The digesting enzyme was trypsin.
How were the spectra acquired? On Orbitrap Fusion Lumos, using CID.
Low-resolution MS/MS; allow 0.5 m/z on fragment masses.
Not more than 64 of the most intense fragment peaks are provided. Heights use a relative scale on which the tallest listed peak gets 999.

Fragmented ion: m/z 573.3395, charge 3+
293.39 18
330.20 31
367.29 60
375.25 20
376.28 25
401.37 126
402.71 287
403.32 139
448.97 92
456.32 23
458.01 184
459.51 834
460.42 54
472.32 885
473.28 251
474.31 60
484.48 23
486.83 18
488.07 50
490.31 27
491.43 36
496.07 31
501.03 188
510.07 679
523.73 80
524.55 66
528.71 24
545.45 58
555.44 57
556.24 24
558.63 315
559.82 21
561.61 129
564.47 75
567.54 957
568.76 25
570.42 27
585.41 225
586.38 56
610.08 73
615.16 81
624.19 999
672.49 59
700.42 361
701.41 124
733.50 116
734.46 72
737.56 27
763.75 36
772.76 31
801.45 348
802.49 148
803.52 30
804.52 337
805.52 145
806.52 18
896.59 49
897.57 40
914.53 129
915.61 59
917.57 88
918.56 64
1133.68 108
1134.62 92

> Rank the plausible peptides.
[TMT6plex]-ILNYALTDIPSLR
Probability: 0.99

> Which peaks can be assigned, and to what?
624.19 = b9 2+, 472.32 = y4, 459.51 = b6 2+, 510.07 = b7 2+, 700.42 = y6, 801.45 = y7, 804.52 = b5, 558.63 = b8-H2O 2+, 473.28 = y4 isotope, 585.41 = y5, 501.03 = b7-H2O 2+, 458.01 = y8 2+, 802.49 = y7 isotope, 805.52 = b5 isotope, 914.53 = y8, 401.37 = y7 2+, 701.41 = y6 isotope, 733.50 = b4, 1133.68 = b8, 1134.62 = b8 isotope, 448.97 = y8-H2O 2+, 917.57 = b6, 615.16 = b9-H2O 2+, 734.46 = b4 isotope, 918.56 = b6 isotope, 915.61 = y8 isotope, 672.49 = b10 2+, 586.38 = y5 isotope, 896.59 = y8-H2O, 570.42 = b3, 456.32 = b2, 375.25 = y3

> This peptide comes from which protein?
Cytochrome b5 reductase 4 (CYB5R4, Q7L1T6), residues 408 to 420.

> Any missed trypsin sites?
No missed cleavages.

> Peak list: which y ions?
y3, y4, y5, y6, y7 and y8.